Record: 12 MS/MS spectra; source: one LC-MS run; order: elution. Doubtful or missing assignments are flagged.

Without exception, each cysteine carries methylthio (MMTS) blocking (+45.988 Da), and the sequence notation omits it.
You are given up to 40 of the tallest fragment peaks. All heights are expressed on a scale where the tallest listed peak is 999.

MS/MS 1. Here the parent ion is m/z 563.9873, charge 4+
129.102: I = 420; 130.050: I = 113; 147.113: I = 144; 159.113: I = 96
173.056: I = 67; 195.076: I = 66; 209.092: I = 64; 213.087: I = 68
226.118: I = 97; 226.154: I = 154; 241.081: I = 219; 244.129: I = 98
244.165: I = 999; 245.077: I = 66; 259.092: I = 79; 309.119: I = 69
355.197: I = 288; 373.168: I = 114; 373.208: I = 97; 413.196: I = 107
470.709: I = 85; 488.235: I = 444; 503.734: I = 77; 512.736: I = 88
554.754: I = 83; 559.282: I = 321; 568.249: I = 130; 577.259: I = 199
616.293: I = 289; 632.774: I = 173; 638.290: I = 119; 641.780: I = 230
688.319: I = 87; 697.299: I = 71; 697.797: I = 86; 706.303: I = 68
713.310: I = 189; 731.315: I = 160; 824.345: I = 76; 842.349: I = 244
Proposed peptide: DKEQHKEEEEEEN(-17.03)GADEPK - moderate, 75%
Fragment annotation: [(244.165, "y2"), (488.235, "y4"), (129.102, "y1-H2O"), (616.293, "y6"), (355.197, "y3-H2O"), (842.349, "y8"), (641.780, "b10 2+"), (241.081, "int EE-H2O"), (577.259, "b9 2+"), (713.310, "y7"), (632.774, "b10-H2O 2+"), (226.154, "y2-H2O"), (147.113, "y1"), (568.249, "b9-H2O 2+"), (638.290, "b5"), (373.168, "b3"), (244.129, "b2"), (226.118, "b2-H2O"), (373.208, "y3"), (512.736, "b8 2+"), (697.797, "b11-H2O 2+ 13C"), (259.092, "int EE"), (503.734, "b8-H2O 2+"), (824.345, "y8-H2O"), (697.299, "b11-H2O 2+"), (706.303, "b11 2+"), (245.077, "int DE")]

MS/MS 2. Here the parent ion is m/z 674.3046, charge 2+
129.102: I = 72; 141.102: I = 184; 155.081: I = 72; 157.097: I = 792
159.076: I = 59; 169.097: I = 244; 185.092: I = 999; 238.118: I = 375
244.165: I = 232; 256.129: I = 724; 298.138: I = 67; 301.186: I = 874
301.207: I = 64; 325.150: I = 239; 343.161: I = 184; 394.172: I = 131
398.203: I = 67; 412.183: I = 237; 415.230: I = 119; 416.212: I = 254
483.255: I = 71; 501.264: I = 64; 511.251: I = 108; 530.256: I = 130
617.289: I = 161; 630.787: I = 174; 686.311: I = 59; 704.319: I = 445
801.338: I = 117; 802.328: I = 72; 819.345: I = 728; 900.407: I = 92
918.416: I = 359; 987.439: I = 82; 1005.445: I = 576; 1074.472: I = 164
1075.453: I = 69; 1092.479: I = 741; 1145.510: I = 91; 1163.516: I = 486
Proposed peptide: SPASSVDSSNN(+0.98)GPK - strong, 95%; SPASSVDSSN(+0.98)NGPK - very weak, 5%
Positional isomers that this scan does not fully resolve.
Fragment annotation for the leading candidate: [(185.092, "b2"), (301.186, "y3"), (157.097, "a2"), (1092.479, "y11"), (819.345, "y8"), (256.129, "b3"), (1005.445, "y10"), (1163.516, "y12"), (704.319, "y7"), (238.118, "b3-H2O"), (918.416, "y9"), (416.212, "y4"), (169.097, "int PA"), (325.150, "b4-H2O"), (412.183, "b5-H2O"), (244.165, "y2"), (141.102, "int PA-CO"), (343.161, "b4"), (630.787, "y13 2+"), (1074.472, "y11-H2O"), (617.289, "y6"), (530.256, "y5"), (801.338, "y8-H2O"), (511.251, "b6-H2O"), (900.407, "y9-H2O"), (1145.510, "y12-H2O"), (987.439, "y10-H2O"), (155.081, "int GP"), (129.102, "y1-H2O"), (1075.453, "y11-NH3"), (398.203, "y4-H2O"), (686.311, "y7-H2O"), (159.076, "int AS")]

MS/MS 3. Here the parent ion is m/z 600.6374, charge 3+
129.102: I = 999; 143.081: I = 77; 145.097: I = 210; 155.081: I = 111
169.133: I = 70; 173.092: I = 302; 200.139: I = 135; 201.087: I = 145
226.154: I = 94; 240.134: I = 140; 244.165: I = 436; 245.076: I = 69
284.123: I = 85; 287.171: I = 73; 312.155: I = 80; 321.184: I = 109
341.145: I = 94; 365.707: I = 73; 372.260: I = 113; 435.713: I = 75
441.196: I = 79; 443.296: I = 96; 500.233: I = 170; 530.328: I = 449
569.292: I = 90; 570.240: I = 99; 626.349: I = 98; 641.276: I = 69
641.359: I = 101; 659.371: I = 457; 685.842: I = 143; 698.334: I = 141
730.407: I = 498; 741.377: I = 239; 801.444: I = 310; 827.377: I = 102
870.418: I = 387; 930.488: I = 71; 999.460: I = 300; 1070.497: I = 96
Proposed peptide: ATEKPVDEEAAESAKPK - very strong, 99%
Fragment annotation: [(129.102, "y1-H2O"), (730.407, "y7"), (659.371, "y6"), (530.328, "y5"), (244.165, "y2"), (870.418, "b8"), (801.444, "y8"), (173.092, "b2"), (999.460, "b9"), (741.377, "b7"), (145.097, "a2"), (500.233, "b9 2+"), (201.087, "int EA"), (685.842, "y13 2+"), (200.139, "int AK"), (372.260, "y3"), (155.081, "b2-H2O"), (321.184, "y6-H2O 2+"), (641.359, "y6-H2O"), (570.240, "int PVDEE"), (626.349, "b6"), (1070.497, "b10"), (443.296, "y4"), (226.154, "y2-H2O"), (284.123, "b3-H2O"), (312.155, "int PVD"), (441.196, "int PVDE"), (143.081, "int AA"), (435.713, "b8 2+"), (365.707, "y7 2+"), (287.171, "int SAK"), (930.488, "y9"), (245.076, "int DE"), (641.276, "int PVDEEA")]

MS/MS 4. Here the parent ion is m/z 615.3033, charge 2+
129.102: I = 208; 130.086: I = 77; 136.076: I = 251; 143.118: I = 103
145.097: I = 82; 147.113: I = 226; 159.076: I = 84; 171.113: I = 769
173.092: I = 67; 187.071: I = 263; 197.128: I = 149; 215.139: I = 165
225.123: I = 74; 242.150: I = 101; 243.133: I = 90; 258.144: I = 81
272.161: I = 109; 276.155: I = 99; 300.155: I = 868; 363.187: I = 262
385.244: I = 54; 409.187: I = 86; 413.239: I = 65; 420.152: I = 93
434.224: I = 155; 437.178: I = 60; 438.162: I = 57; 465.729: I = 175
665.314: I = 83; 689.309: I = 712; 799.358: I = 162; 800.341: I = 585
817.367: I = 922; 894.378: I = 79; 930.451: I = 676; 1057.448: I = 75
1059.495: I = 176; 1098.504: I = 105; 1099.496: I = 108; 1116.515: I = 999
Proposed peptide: IGELQN(-17.03)GTASEK - moderate, 70%
Fragment annotation: [(1116.515, "y11"), (817.367, "y8"), (300.155, "b3"), (171.113, "b2"), (689.309, "y7"), (930.451, "y9"), (800.341, "y8-NH3"), (187.071, "int GE"), (363.187, "y3"), (147.113, "y1"), (129.102, "y1-H2O"), (1059.495, "y10"), (465.729, "y9 2+"), (215.139, "int EL-CO"), (799.358, "y8-H2O"), (434.224, "y4"), (272.161, "a3"), (1099.496, "y11-NH3"), (1098.504, "y11-H2O"), (143.118, "a2"), (242.150, "int LQ"), (276.155, "y2"), (243.133, "int EL"), (409.187, "y8 2+"), (159.076, "int GT"), (145.097, "int TA-CO"), (258.144, "y2-H2O"), (130.086, "y1-NH3"), (225.123, "int EL-H2O"), (173.092, "int TA"), (413.239, "b4"), (385.244, "a4")]

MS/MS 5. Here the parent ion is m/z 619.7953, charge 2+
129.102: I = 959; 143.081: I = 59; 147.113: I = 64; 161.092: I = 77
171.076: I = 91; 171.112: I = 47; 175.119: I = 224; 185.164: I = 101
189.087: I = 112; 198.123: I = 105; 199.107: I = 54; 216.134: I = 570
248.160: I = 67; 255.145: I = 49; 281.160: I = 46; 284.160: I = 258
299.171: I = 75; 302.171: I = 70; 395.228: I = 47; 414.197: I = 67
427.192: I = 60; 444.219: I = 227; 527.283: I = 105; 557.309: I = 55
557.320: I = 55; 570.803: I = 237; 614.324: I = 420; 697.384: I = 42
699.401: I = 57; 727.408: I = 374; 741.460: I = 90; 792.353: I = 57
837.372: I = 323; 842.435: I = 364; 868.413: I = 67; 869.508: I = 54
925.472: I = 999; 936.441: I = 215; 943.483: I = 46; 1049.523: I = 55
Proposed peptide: SKT(+79.97)DLGLGPDR - moderate, 65%; S(+79.97)KTDLGLGPDR - very weak, 25%
Positional isomers that this scan does not fully resolve.
Fragment annotation for the leading candidate: [(925.472, "y9-H3PO4"), (216.134, "b2"), (614.324, "y6"), (727.408, "y7"), (842.435, "y8"), (570.803, "precursor-H3PO4 2+"), (444.219, "y4"), (175.119, "y1"), (527.283, "b5-H3PO4"), (198.123, "b2-H2O"), (299.171, "b3-H3PO4"), (414.197, "b4-H3PO4"), (427.192, "y4-NH3"), (557.309, "y5"), (199.107, "b2-NH3"), (171.112, "int LG"), (697.384, "b7-H3PO4")]

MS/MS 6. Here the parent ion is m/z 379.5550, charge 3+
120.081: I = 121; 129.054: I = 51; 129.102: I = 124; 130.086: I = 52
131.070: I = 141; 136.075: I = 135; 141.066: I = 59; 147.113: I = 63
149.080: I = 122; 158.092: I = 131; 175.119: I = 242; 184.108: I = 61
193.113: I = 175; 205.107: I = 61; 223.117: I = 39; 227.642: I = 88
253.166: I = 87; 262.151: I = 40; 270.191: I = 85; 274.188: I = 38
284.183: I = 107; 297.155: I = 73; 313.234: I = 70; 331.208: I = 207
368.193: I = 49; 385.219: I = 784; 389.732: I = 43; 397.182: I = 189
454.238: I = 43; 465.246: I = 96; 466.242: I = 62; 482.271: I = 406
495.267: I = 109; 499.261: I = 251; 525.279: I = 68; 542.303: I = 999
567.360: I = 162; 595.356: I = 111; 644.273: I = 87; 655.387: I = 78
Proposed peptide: LRDPLAS(-18.01)AGVR - strong, 85%
Fragment annotation: [(542.303, "y6"), (385.219, "b3"), (482.271, "b4"), (175.119, "y1"), (331.208, "y3"), (193.113, "b3 2+"), (567.360, "a5"), (158.092, "y1-NH3"), (595.356, "b5"), (465.246, "b4-NH3"), (253.166, "b2-NH3"), (270.191, "b2"), (655.387, "y7"), (297.155, "int S(-18.01)AGV"), (525.279, "y6-NH3"), (184.108, "b3-H2O 2+"), (141.066, "int AS(-18.01)"), (368.193, "b3-NH3"), (454.238, "y5-NH3"), (274.188, "y2")]

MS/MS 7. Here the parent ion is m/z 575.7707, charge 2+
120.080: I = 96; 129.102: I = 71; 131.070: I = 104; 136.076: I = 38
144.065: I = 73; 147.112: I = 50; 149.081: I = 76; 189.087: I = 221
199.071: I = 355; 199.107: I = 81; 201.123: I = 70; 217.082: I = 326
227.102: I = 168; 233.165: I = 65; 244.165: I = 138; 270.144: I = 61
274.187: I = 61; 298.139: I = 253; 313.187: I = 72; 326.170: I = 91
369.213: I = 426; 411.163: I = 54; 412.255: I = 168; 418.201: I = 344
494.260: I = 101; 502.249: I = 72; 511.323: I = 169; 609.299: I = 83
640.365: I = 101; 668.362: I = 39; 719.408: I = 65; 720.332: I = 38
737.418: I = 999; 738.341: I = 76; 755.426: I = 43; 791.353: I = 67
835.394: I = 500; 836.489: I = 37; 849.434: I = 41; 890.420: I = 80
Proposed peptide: DTVPEVVS(+79.97)PK - very strong, 99%
Fragment annotation: [(737.418, "y7-H3PO4"), (835.394, "y7"), (369.213, "y7-H3PO4 2+"), (199.071, "b2-H2O"), (418.201, "y7 2+"), (217.082, "b2"), (298.139, "b3-H2O"), (189.087, "a2"), (511.323, "y5-H3PO4"), (227.102, "int PE"), (412.255, "y4-H3PO4"), (244.165, "y2"), (640.365, "y6-H3PO4"), (326.170, "int VPE"), (609.299, "y5"), (199.107, "int PE-CO"), (738.341, "y6"), (313.187, "y3-H3PO4"), (129.102, "y1-H2O"), (201.123, "int TV"), (411.163, "y3"), (147.112, "y1"), (720.332, "y6-H2O"), (836.489, "y8-H3PO4")]

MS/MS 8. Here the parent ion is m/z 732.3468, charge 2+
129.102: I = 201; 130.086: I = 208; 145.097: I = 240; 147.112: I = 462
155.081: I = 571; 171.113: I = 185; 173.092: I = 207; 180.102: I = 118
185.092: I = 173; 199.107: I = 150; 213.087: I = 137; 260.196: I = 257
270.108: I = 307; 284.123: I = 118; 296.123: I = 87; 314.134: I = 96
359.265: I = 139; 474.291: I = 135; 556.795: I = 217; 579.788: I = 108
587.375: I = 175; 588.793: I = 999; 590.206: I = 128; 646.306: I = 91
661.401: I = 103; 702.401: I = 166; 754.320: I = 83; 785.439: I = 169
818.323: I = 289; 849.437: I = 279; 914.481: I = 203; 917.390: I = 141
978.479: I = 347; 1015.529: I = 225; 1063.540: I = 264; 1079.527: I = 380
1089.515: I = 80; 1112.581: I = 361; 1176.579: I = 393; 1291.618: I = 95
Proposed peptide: ATDPTEM(+15.99)DLDVIK - very strong, 99%
Fragment annotation: [(588.793, "y10 2+"), (155.081, "b2-H2O"), (147.112, "y1"), (1176.579, "y10"), (1079.527, "y9"), (1112.581, "y10-CH4SO"), (978.479, "y8"), (270.108, "b3-H2O"), (849.437, "y7"), (260.196, "y2"), (145.097, "a2"), (1015.529, "y9-CH4SO"), (556.795, "y10-CH4SO 2+"), (130.086, "y1-NH3"), (173.092, "b2"), (914.481, "y8-CH4SO"), (129.102, "y1-H2O"), (171.113, "int PT-CO"), (587.375, "y5"), (185.092, "int DP-CO"), (785.439, "y7-CH4SO"), (702.401, "y6"), (199.107, "int PT"), (359.265, "y3"), (213.087, "int DP"), (474.291, "y4"), (579.788, "y10-H2O 2+"), (314.134, "int TDP"), (646.306, "y11 2+"), (296.123, "int TDP-H2O")]

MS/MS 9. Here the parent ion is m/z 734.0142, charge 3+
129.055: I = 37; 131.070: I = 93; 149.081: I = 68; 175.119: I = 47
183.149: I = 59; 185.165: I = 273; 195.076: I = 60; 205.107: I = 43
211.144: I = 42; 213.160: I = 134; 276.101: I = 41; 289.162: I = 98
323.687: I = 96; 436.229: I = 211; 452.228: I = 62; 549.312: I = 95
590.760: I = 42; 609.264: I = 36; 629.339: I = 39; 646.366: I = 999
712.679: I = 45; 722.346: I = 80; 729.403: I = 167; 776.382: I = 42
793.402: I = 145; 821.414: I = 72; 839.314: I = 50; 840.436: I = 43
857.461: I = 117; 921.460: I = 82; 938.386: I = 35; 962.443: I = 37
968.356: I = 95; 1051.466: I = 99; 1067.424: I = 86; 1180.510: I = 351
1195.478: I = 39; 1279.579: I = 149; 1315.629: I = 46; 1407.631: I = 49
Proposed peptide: IVEENHVDDEVQM(+15.99)PLFGGR - very strong, 99%
Fragment annotation: [(646.366, "y6"), (1180.510, "b10"), (185.165, "a2"), (436.229, "y4"), (729.403, "y7-CH4SO"), (1279.579, "b11"), (793.402, "y7"), (213.160, "b2"), (857.461, "y8-CH4SO"), (1051.466, "b9"), (289.162, "y3"), (323.687, "y6 2+"), (549.312, "y5"), (921.460, "y8"), (722.346, "b6"), (821.414, "b7"), (183.149, "int PL-CO"), (1407.631, "b12"), (175.119, "y1"), (1315.629, "y12-CH4SO"), (712.679, "precursor-CH4SO 3+"), (211.144, "int PL"), (776.382, "y7-NH3"), (590.760, "b10 2+"), (276.101, "int QM(+15.99)"), (629.339, "y6-NH3")]

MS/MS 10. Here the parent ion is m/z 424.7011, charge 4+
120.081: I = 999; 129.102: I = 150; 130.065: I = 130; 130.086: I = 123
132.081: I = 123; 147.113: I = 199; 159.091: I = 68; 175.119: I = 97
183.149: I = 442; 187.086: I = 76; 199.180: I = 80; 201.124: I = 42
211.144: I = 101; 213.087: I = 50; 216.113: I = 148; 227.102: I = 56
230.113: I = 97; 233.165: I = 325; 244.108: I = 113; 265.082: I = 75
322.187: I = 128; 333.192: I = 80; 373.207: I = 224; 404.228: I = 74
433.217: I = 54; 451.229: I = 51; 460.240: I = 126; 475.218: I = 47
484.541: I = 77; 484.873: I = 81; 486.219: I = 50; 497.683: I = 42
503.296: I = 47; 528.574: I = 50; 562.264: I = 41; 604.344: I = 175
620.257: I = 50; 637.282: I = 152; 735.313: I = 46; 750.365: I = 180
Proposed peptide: IIEEAPAPGISEEFR with a calcium ion in place of two protons (+37.947 Da); the site is not settled - weak, 40%
Fragment annotation: [(120.081, "immonium F"), (322.187, "y2"), (175.119, "y1"), (199.180, "a2"), (433.217, "y3-H2O"), (451.229, "y3"), (735.313, "y13 2+")]

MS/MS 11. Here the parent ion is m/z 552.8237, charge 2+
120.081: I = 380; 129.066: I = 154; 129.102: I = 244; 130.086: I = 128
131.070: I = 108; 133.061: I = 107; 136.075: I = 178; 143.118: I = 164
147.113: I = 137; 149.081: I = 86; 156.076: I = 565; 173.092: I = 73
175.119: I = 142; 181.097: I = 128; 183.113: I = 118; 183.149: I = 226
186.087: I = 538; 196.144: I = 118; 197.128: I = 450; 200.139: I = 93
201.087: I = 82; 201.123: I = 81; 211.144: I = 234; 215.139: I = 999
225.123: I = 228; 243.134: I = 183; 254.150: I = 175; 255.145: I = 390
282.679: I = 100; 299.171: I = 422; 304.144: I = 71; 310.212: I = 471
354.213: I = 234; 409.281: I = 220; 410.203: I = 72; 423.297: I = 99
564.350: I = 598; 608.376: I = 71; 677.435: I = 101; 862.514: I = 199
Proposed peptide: EIGQLPIVVH - very strong, 99%
Fragment annotation: [(215.139, "a2"), (564.350, "y5"), (156.076, "y1"), (186.087, "int GQ"), (310.212, "int PIV"), (299.171, "int IGQ"), (255.145, "y2"), (211.144, "int LP"), (354.213, "y3"), (225.123, "b2-H2O"), (183.149, "int LP-CO"), (409.281, "int PIVV"), (862.514, "y8"), (243.134, "b2"), (677.435, "y6"), (282.679, "y5 2+"), (423.297, "int LPIV"), (410.203, "b4-H2O")]

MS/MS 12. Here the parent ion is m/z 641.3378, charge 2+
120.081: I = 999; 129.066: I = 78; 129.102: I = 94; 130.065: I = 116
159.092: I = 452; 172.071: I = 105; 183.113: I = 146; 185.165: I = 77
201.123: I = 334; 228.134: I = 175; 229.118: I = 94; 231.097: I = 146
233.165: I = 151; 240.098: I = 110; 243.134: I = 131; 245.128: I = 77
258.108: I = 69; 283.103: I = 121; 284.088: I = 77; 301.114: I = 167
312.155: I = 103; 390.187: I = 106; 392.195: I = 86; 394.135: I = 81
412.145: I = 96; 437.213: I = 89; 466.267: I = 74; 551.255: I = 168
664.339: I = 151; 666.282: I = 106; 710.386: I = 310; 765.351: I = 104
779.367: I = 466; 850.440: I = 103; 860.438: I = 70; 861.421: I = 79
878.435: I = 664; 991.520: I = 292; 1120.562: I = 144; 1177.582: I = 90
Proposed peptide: EVTELPFFATK - weak, 60%
Fragment annotation: [(120.081, "immonium F"), (201.123, "a2"), (710.386, "y6"), (312.155, "b3-H2O"), (129.102, "y1-H2O"), (229.118, "b2"), (392.195, "int PFF"), (466.267, "y4")]

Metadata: Source organism: Marchantia polymorpha. The proteins were cleaved with trypsin. Setup: Orbitrap Exploris 480, HCD.